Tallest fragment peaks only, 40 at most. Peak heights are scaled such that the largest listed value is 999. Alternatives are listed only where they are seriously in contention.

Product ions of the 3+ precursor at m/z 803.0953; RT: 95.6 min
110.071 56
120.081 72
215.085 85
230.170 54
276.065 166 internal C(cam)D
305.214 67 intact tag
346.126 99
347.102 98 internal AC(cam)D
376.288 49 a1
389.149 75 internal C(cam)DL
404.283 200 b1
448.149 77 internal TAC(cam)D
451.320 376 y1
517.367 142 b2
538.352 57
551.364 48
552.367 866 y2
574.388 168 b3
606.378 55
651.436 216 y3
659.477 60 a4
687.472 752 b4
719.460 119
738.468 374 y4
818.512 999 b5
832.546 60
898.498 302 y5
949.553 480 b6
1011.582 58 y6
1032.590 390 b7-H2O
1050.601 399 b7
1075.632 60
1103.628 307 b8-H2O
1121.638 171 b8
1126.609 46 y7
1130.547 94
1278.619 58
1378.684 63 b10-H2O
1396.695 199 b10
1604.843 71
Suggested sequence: (tmtpro)-VIGLMMTAC(cam)DLC(cam)SVTK(tmtpro), probability 99%
PTMs: a TMTpro tag on the N-terminus, carbamidomethylation on C9, carbamidomethylation on C12 and a TMTpro tag on K16
Calculated monoisotopic mass: 2406.2640 Da
Share of listed intensity explained: 88%
Backbone bonds with an ion: 15 of 15
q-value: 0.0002

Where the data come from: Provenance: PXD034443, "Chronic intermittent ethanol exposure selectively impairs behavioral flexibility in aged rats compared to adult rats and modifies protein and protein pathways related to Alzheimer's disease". The analysed material came from Rattus norvegicus. Recorded for this sample: material: hippocampus; time: aged (70 weeks old at start); tmt mix: ethanol gavage and water gavage rats; fraction: 21. The enzyme used for digestion was trypsin. Data acquired on Q Exactive HF.